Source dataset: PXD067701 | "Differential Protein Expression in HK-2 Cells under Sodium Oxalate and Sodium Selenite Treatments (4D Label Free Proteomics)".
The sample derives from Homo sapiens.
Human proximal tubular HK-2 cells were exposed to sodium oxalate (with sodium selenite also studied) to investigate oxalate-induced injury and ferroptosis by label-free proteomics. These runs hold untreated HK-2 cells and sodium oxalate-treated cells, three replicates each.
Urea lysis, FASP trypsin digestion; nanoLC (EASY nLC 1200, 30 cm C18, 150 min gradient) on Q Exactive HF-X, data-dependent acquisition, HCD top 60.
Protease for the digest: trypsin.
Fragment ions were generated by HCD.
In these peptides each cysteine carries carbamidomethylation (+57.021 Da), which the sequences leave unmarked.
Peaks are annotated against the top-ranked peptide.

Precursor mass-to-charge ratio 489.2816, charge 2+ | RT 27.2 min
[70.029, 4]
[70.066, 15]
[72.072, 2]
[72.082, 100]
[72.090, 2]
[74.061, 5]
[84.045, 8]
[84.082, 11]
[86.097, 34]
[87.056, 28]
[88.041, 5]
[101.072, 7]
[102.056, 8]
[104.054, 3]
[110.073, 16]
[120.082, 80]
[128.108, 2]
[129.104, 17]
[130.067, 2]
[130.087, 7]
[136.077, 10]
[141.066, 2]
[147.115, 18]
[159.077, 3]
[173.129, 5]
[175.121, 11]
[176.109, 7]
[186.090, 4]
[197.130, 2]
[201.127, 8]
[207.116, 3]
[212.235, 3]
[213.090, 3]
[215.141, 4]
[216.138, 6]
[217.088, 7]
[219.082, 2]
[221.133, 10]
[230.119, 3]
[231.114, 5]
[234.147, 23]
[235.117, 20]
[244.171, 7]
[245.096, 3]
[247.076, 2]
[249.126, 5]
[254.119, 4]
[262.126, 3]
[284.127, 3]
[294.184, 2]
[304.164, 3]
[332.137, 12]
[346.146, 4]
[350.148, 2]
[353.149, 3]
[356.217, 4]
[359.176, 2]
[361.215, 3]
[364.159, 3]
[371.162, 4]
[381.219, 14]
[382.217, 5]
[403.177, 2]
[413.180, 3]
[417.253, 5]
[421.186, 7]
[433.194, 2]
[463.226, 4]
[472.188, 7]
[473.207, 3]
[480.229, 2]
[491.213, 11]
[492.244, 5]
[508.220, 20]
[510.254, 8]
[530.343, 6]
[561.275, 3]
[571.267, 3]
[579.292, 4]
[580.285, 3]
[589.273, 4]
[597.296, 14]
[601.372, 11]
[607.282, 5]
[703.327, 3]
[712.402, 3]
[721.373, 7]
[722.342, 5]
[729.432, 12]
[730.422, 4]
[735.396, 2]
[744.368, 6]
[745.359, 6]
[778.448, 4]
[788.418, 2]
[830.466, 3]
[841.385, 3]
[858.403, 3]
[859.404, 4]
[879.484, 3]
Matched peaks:
ion	m/z
immonium T	74.061
immonium E-H2O	84.045
immonium L/I	86.097
immonium Q	101.072
immonium E	102.056
immonium F	120.082
y1+	175.121
a2+	221.133
b2-H2O+	231.114
b2+	249.126
y2+	304.164
y6-H2O++	356.217
b3-H2O+	359.176
y3+	417.253
y4+	530.343
y5+	601.372
y6-NH3+	712.402
y6+	729.432
Sequence: FTQALLER - 85%
Modifications: none
Calculated mass: 976.5342 Da
Explained intensity: 27%
Precursor neutral mass: 976.549 Da
Specificity: one end was not made by the enzyme
Order not shown by the fragments: F1-T2